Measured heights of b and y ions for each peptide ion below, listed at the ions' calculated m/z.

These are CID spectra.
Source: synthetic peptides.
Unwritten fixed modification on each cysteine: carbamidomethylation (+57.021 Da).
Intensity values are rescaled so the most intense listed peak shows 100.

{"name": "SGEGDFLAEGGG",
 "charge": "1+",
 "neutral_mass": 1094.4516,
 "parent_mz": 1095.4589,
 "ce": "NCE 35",
 "ions": [[446.152, 6, "b5"], [503.246, 10, "y6"], [593.220, 6, "b6"], [650.314, 4, "y7"], [706.304, 40, "b7"], [765.341, 3, "y8"], [777.341, 49, "b8"], [822.363, 7, "y9"], [906.384, 100, "b9"], [951.405, 5, "y10"], [963.405, 52, "b10"], [1008.427, 1, "y11"], [1020.427, 33, "b11"]]}

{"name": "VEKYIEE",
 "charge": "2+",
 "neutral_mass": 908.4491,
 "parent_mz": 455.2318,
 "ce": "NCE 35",
 "ions": [[148.060, 18, "y1"], [229.118, 34, "b2"], [277.103, 9, "y2"], [357.213, 3, "b3"], [381.705, 13, "b6^2"], [390.187, 11, "y3"], [405.698, 3, "y6^2"], [520.277, 4, "b4"], [553.250, 6, "y4"], [633.361, 26, "b5"], [681.345, 100, "y5"], [762.403, 53, "b6"], [810.388, 19, "y6"]]}

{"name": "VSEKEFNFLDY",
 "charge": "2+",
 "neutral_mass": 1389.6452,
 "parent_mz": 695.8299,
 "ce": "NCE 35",
 "ions": [[297.108, 26, "y2"], [410.192, 7, "y3"], [444.245, 2, "b4"], [491.237, 11, "b8^2"], [547.779, 7, "b9^2"], [557.261, 11, "y4"], [573.288, 6, "b5"], [602.780, 2, "y9^2"], [605.293, 100, "b10^2"], [646.296, 2, "y10^2"], [671.304, 8, "y5"], [720.356, 18, "b6"], [818.372, 4, "y6"], [834.399, 21, "b7"], [947.415, 3, "y7"], [981.468, 25, "b8"], [1075.510, 3, "y8"], [1094.552, 44, "b9"], [1204.552, 3, "y9"], [1209.579, 11, "b10"], [1291.584, 1, "y10"]]}

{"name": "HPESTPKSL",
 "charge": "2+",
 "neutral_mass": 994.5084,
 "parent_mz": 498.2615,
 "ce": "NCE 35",
 "ions": [[219.134, 27, "y2"], [226.100, 31, "b4^2"], [235.119, 46, "b2"], [364.162, 8, "b3"], [389.198, 12, "b7^2"], [429.732, 100, "y8^2"], [432.714, 38, "b8^2"], [444.282, 15, "y4"], [552.241, 31, "b5"], [632.361, 12, "y6"], [761.404, 35, "y7"], [777.389, 38, "b7"], [858.457, 31, "y8"]]}

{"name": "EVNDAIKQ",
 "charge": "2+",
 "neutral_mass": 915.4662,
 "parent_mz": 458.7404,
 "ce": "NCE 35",
 "ions": [[147.076, 15, "y1"], [229.118, 4, "b2"], [230.150, 2, "y4^2"], [275.171, 100, "y2"], [343.161, 1, "b3"], [344.685, 7, "y6^2"], [385.706, 2, "b7^2"], [388.255, 17, "y3"], [394.219, 4, "y7^2"], [529.225, 3, "b5"], [574.320, 8, "y5"], [642.309, 15, "b6"], [688.362, 20, "y6"], [770.404, 6, "b7"]]}

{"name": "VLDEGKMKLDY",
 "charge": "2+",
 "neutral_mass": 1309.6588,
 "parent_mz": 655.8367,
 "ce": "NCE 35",
 "ions": [[213.160, 10, "b2"], [297.108, 14, "y2"], [328.187, 11, "b3"], [410.192, 4, "y3"], [427.726, 3, "y7^2"], [451.244, 1, "b8^2"], [457.229, 7, "b4"], [492.247, 13, "y8^2"], [507.786, 11, "b9^2"], [514.251, 2, "b5"], [538.287, 12, "y4"], [549.760, 45, "y9^2"], [565.300, 100, "b10^2"], [606.302, 36, "y10^2"], [642.346, 8, "b6"], [669.328, 13, "y5"], [773.386, 12, "b7"], [797.423, 4, "y6"], [854.444, 30, "y7"], [901.481, 14, "b8"], [983.487, 15, "y8"], [1014.565, 19, "b9"], [1098.514, 40, "y9"], [1129.592, 4, "b10"]]}